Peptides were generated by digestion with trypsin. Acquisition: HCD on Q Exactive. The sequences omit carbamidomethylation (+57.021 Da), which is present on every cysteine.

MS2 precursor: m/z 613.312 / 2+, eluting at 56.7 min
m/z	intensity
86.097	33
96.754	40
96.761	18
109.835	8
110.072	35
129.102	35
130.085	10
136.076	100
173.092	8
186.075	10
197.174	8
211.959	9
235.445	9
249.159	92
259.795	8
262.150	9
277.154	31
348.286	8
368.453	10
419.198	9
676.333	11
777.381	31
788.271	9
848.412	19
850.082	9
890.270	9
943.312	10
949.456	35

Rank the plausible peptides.
YLTATNQATSR [99%]

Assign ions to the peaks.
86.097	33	L/I immonium
96.754	40	?
96.761	18	?
109.835	8	?
110.072	35	?
129.102	35	?
130.085	10	?
136.076	100	Y immonium
173.092	8	internal TA
186.075	10	?
197.174	8	?
211.959	9	?
235.445	9	?
249.159	92	a2
259.795	8	?
262.150	9	y2
277.154	31	b2
348.286	8	?
368.453	10	?
419.198	9	?
676.333	11	y6
777.381	31	y7
788.271	9	?
848.412	19	y8
850.082	9	?
890.270	9	?
943.312	10	?
949.456	35	y9

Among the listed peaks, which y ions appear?
y2, y6, y7, y8 and y9.

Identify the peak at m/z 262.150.
m/z 262.150 is assigned as y2, that is, the last 2 residues (SR), charge 1+.